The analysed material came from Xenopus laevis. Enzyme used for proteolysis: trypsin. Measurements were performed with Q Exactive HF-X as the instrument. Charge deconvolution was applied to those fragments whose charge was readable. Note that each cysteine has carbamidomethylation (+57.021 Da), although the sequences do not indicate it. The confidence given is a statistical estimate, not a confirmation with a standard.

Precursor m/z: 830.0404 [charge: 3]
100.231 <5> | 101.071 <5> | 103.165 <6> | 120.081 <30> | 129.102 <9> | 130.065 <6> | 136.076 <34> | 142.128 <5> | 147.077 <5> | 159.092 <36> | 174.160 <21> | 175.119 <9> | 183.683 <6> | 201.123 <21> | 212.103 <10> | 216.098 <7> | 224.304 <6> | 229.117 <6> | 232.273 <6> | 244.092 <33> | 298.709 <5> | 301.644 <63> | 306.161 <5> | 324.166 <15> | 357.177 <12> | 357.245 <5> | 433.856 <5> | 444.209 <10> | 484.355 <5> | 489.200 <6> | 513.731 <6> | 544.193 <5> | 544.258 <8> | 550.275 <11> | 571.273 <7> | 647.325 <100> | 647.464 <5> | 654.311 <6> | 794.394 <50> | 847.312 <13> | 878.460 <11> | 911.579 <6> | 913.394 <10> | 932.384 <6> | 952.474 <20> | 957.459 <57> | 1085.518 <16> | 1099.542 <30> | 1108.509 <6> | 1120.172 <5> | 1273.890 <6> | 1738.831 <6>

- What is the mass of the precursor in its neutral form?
  2487.099 Da [(m/z − 1.00728) × 3].

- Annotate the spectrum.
  175.12 y_1 +R, 550.28 y_4 +NFN, 647.33 y_5 +P, 324.17 y_5(2+), 794.39 y_6 +F, 957.46 y_7 +Y, 1085.52 y_8 +Q, 244.09 b_2 +NE, 357.18 b_3 +L, 444.21 b_4 +S, 913.39 b_8, 216.10 a_2, 201.12 int. LS, 212.10 int. PN, 229.12 int. DL, 101.07 Q immonium, 120.08 F immonium, 136.08 Y immonium

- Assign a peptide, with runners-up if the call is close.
  NELSPEENFDDLQYFPNFNR - high, 99%

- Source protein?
  Secretogranin-3 (scg3.S, A0A1L8GSZ6), residues 261 to 280.

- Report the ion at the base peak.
  The peak at m/z 647.325 is y_5: the last 5 residues (PNFNR), charge 1+.

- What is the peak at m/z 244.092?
  What appears at m/z 244.092 is b_2, namely the first 2 residues (NE), charge 1+.